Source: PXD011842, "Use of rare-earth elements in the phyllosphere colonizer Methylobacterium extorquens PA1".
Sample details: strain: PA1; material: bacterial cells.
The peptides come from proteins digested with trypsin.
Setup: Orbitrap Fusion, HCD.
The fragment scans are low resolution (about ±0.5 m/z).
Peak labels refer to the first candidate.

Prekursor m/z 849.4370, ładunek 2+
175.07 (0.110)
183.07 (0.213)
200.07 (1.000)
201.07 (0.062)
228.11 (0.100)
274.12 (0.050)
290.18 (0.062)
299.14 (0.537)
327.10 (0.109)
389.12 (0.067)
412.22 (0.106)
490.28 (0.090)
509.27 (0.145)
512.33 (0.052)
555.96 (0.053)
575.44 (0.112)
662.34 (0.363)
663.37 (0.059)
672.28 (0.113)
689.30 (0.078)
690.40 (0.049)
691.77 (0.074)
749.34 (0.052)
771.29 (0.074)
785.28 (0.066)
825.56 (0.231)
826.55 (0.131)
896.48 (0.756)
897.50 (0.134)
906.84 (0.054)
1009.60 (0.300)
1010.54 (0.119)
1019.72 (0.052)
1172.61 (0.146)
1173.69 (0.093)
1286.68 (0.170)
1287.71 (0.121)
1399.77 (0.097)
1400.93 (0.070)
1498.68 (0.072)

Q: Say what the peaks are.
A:
175.07: y1
183.07: b2-NH3
200.07: b2
290.18: y2
299.14: b3
389.12: y3
412.22: b4
509.27: b5-NH3
575.44: y4
662.34: y5
663.37: y5 M+1
672.28: b6-NH3
689.30: b6
785.28: b7-NH3
825.56: y6
826.55: y6 M+1
896.48: y7
897.50: y7 M+1
1009.60: y8
1010.54: y8 M+1
1019.72: b9-NH3
1172.61: y9
1173.69: y9 M+1
1286.68: y10
1287.71: y10 M+1
1399.77: y11
1400.93: y11 M+1
1498.68: y12

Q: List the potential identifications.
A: AQVLNYLAYSWVDR
Match confidence: confident
Could also be: none found

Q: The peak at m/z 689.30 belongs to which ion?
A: The ion at m/z 689.30 is b6, corresponding to the first 6 residues (AQVLNY), charge 1+.